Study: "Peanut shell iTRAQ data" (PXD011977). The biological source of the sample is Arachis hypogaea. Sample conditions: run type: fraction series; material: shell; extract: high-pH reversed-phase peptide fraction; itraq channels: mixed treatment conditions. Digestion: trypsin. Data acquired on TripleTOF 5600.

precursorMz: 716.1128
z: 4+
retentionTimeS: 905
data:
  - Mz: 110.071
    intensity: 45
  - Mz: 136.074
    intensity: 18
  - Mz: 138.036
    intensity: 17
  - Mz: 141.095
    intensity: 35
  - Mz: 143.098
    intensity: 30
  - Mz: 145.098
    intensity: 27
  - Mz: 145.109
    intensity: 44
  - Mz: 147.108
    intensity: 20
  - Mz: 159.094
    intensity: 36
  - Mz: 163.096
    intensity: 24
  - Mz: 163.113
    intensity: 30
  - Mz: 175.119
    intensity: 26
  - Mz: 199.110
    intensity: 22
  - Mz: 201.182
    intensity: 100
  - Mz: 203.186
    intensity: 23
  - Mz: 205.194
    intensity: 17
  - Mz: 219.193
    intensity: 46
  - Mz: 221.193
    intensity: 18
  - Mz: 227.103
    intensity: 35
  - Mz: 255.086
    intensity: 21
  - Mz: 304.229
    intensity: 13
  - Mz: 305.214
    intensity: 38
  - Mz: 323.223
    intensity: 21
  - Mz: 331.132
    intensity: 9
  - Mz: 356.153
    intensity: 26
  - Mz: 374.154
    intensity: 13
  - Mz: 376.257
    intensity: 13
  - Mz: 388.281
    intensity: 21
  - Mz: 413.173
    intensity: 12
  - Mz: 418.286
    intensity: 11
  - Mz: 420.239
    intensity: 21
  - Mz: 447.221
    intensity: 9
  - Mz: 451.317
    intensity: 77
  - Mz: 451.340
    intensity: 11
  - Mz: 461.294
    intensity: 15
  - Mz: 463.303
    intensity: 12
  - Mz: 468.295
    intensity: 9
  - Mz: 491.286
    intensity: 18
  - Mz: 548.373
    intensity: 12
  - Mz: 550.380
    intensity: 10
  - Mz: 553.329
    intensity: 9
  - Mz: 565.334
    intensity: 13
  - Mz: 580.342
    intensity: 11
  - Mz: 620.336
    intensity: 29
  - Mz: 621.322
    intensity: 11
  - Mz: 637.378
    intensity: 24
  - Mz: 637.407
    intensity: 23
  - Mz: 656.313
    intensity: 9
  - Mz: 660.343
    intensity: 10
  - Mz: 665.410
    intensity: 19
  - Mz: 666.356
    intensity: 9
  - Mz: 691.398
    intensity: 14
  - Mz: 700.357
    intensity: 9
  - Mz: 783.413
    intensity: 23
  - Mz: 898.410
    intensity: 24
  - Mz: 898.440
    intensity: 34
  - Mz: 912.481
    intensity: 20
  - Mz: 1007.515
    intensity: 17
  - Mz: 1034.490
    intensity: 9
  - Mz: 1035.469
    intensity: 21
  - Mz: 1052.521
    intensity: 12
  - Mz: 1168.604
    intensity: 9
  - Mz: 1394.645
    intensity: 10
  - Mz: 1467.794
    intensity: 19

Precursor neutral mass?
Neutral mass: 2860.422 Da; formula: (m/z − 1.00728) × 4.

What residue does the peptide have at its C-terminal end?
K (lysine).

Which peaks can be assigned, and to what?
451.317	y1 +K(itraq8)
637.407	y2 +W
491.286	b1 +(itraq8)-W
620.336	b2 +E
783.413	b3 +Y
898.410	b4 +D
1035.469	b5 +H
1467.794	b6 +K(itraq8)
463.303	a1
110.071	imm. H
136.074	imm. Y
159.094	imm. W
305.214	tag ion

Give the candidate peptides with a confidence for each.
(itraq8)-WEYDHK(itraq8)PEEGSEEWK(itraq8) (very high, 99%)

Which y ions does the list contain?
y1 and y2.

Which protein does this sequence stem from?
coproporphyrinogen oxidase (Ahy_B07g088937, A0A444YFW7), residues 367 to 381.